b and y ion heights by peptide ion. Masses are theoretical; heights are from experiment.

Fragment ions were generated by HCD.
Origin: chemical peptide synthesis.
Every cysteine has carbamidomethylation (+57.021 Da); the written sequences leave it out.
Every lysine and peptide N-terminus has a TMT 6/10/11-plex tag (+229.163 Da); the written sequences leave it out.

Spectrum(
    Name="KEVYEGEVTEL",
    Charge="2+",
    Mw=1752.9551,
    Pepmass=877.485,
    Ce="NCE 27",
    mz=[261.14, 362.19, 461.26, 554.33, 582.84, 587.43, 647.36, 696.89, 716.47, 747.42, 776.37, 811.94, 815.54, 939.43, 978.60, 1107.65, 1164.67, 1293.71, 1392.78, 1493.83],
    height=[3, 8, 2, 15, 3, 2, 41, 76, 2, 62, 1, 100, 4, 1, 3, 4, 1, 6, 7, 1],
    ion=["y2", "y3", "y4", "b5 2+", "b6 2+", "b1", "b7 2+", "b8 2+", "b2", "b9 2+", "y7", "b10 2+", "b3", "y8", "b4", "b5", "b6", "b7", "b8", "b9"]
)

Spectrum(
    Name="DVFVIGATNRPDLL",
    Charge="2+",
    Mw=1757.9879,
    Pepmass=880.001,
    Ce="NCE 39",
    mz=[245.19, 345.20, 444.27, 457.27, 591.33, 613.37, 651.87, 690.40, 727.41, 757.91, 803.49, 828.46, 860.51, 899.49, 931.55, 956.52, 1032.59, 1069.60, 1146.64, 1168.67, 1315.74, 1414.81],
    height=[4, 100, 51, 9, 64, 5, 8, 52, 4, 32, 18, 3, 16, 3, 8, 21, 2, 16, 3, 9, 11, 12],
    ion=["y2", "b1", "b2", "y4", "b3", "y5", "b10 2+", "b4", "y6", "b12 2+", "b5", "y7", "b6", "y8", "b7", "y9", "b8", "y10", "b9", "y11", "y12", "y13"]
)

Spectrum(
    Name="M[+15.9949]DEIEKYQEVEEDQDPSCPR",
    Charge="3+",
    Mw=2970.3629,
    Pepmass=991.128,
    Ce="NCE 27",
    mz=[616.29, 859.37, 1057.01, 1178.55],
    height=[100, 12, 12, 62],
    ion=["y5", "y7", "b13 2+", "b15 2+"]
)

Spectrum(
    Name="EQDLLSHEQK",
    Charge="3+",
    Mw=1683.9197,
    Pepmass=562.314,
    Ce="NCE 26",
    mz=[359.21, 376.28, 385.72, 429.24, 485.78, 504.33, 526.78, 542.32, 591.30, 599.84, 602.30, 633.38, 655.33, 663.86, 715.38, 770.44, 828.47, 857.47, 915.50, 1052.56],
    height=[2, 32, 90, 62, 11, 83, 43, 74, 100, 6, 65, 89, 26, 4, 38, 17, 45, 17, 61, 2],
    ion=["b1", "y1", "y4 2+", "y5 2+", "y6 2+", "y2", "b7 2+", "y7 2+", "b8 2+", "y8 2+", "b3", "y3", "b9 2+", "y9 2+", "b4", "y4", "b5", "y5", "b6", "b7"]
)

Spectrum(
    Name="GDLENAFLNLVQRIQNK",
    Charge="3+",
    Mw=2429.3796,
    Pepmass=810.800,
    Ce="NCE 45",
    mz=[287.19, 376.28, 402.22, 444.28, 490.32, 508.31, 515.30, 557.85, 618.38, 644.35, 671.41, 727.95, 731.46, 758.39, 829.43, 837.01, 850.47, 887.56, 894.03, 976.49, 1015.62, 1089.58, 1114.69, 1203.62, 1227.77, 1316.70, 1341.82, 1415.77, 1454.90, 1601.97, 1673.01, 1787.05],
    height=[11, 23, 100, 1, 21, 1, 31, 2, 22, 45, 2, 2, 15, 62, 71, 2, 1, 2, 1, 35, 6, 10, 4, 13, 4, 4, 5, 2, 5, 3, 2, 1],
    ion=["b1", "y1", "b2", "y5 2+", "y2", "y6 2+", "b3", "y7 2+", "y3", "b4", "y9 2+", "y10 2+", "y4", "b5", "b6", "y12 2+", "b13 2+", "y5", "y13 2+", "b7", "y6", "b8", "y7", "b9", "y8", "b10", "y9", "b11", "y10", "y11", "y12", "y13"]
)

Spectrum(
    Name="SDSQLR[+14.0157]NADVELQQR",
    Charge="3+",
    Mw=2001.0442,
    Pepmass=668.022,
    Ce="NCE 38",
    mz=[175.12, 303.18, 317.20, 431.24, 432.23, 465.76, 519.26, 522.79, 544.32, 615.82, 621.83, 647.32, 665.35, 673.36, 729.87, 760.40, 772.43, 785.92, 786.41, 850.44, 887.46, 914.47, 958.50, 1072.54],
    height=[60, 7, 8, 11, 52, 9, 14, 4, 37, 100, 5, 57, 25, 21, 78, 24, 69, 29, 73, 13, 35, 14, 16, 28],
    ion=["y1", "y2", "b1", "y3", "b2", "b6 2+", "b3", "b7 2+", "y4", "b9 2+", "y10 2+", "b4", "b10 2+", "y5", "b11 2+", "b5", "y6", "y13 2+", "b12 2+", "b13 2+", "y7", "b14 2+", "y8", "y9"]
)

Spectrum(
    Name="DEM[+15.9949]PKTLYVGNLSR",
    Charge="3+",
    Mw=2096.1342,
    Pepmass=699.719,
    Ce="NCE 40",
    mz=[175.12, 262.15, 345.20, 375.24, 474.24, 489.28, 538.30, 546.30, 588.82, 621.28, 645.37, 690.41, 726.89, 738.94, 808.43, 861.96, 921.52, 1022.56, 1722.91],
    height=[91, 15, 100, 9, 85, 5, 4, 36, 5, 5, 35, 3, 7, 63, 38, 4, 35, 25, 5],
    ion=["y1", "y2", "b1", "y3", "b2", "y4", "b5 2+", "y5", "b6 2+", "b3", "y6", "y10 2+", "b8 2+", "y11 2+", "y7", "b11 2+", "y8", "y9", "b11"]
)

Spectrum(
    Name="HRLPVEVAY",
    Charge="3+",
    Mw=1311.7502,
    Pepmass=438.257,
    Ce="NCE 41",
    mz=[182.08, 253.12, 262.17, 318.71, 367.24, 416.77, 481.29, 523.33, 530.83, 636.41, 733.47, 832.54, 961.58],
    height=[71, 5, 21, 9, 21, 28, 100, 10, 5, 5, 2, 8, 27],
    ion=["y1", "y2", "b2 2+", "b3 2+", "b4 2+", "b5 2+", "b6 2+", "b2", "b7 2+", "b3", "b4", "b5", "b6"]
)

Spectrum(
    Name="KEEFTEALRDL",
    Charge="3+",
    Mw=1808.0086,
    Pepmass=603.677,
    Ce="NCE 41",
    mz=[132.10, 247.13, 294.22, 358.74, 403.23, 423.26, 496.79, 516.31, 547.32, 587.35, 611.84, 647.36, 703.90, 716.39, 817.44, 845.51, 964.51, 992.58, 1093.55, 1222.59, 1293.71],
    height=[12, 9, 18, 37, 13, 62, 29, 6, 40, 28, 100, 42, 10, 8, 12, 3, 12, 2, 8, 8, 2],
    ion=["y1", "y2", "b1 2+", "b2 2+", "y3", "b3 2+", "b4 2+", "y4", "b5 2+", "y5", "b6 2+", "b7 2+", "b8 2+", "y6", "y7", "b3", "y8", "b4", "y9", "y10", "b7"]
)

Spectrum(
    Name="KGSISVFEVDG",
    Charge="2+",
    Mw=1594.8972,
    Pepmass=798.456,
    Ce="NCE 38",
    mz=[191.07, 290.13, 466.30, 515.84, 587.43, 589.37, 644.45, 653.89, 703.43, 731.48, 760.94, 844.57, 931.60, 1030.67, 1177.73, 1306.78],
    height=[7, 3, 100, 78, 7, 59, 2, 69, 4, 6, 8, 6, 15, 10, 5, 4],
    ion=["y2", "y3", "b5 2+", "b6 2+", "b1", "b7 2+", "b2", "b8 2+", "b9 2+", "b3", "b10 2+", "b4", "b5", "b6", "b7", "b8"]
)

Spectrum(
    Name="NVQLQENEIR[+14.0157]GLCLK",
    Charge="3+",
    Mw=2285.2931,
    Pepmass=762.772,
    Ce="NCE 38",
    mz=[344.21, 376.28, 443.28, 489.36, 495.31, 551.85, 571.34, 649.39, 673.39, 684.42, 734.41, 737.92, 801.95, 812.48, 819.50, 858.49, 899.48, 922.52, 941.53, 956.02, 972.05, 1055.57, 1184.61],
    height=[65, 45, 46, 19, 4, 100, 64, 32, 47, 43, 9, 8, 28, 26, 72, 28, 11, 38, 25, 9, 28, 13, 32],
    ion=["b1", "y1", "b2", "y2", "y6 2+", "y7 2+", "b3", "y3", "y9 2+", "b4", "b10 2+", "y10 2+", "y11 2+", "b5", "y5", "y12 2+", "b13 2+", "y13 2+", "b6", "b14 2+", "y14 2+", "b7", "b8"]
)